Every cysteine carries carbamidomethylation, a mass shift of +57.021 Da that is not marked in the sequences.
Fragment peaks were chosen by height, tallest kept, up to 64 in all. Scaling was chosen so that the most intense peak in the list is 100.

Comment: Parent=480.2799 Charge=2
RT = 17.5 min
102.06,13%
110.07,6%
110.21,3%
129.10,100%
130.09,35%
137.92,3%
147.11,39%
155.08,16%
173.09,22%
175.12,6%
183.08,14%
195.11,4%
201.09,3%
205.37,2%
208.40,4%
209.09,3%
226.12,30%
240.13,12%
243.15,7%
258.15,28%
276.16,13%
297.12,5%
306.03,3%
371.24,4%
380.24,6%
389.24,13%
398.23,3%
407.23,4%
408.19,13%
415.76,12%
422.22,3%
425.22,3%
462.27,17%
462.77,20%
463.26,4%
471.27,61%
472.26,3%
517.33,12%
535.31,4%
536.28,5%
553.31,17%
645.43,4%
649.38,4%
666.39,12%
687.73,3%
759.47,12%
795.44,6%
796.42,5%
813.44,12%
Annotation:
* 147.11 = y1
* 276.16 = y2
* 389.24 = y3
* 517.33 = y4
* 645.43 = y5
* 759.47 = y6
* 380.24 = y6++
* 415.76 = y7++
* 201.09 = b2
* 813.44 = b7
* 407.23 = b7++
* 129.10 = y1-H2O
* 130.09 = y1-NH3
* 258.15 = y2-H2O
* 371.24 = y6-H2O++
* 183.08 = b2-H2O
* 297.12 = b3-H2O
* 425.22 = b4-H2O
* 553.31 = b5-H2O
* 666.39 = b6-H2O
* 795.44 = b7-H2O
* 796.42 = b7-NH3
* 102.06 = a1
* 173.09 = a2
* 471.27 = parent-H2O++
* 243.15 = int(NK)
Best candidate: EANKKIEK (confidence 99%)
Modifications: none
Calculated monoisotopic mass: 958.5447 Da
Explained intensity: 73%
Observed mass: 958.545 Da

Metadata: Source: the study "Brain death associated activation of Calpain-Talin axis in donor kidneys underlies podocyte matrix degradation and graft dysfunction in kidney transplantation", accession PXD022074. Species of origin: Homo sapiens. Conditions of this sample: run type: fraction series; material: kidney cortex biopsy, pooled; fraction: gel slice 14. Proteins were cut into peptides with trypsin. The instrument used was Q Exactive HF.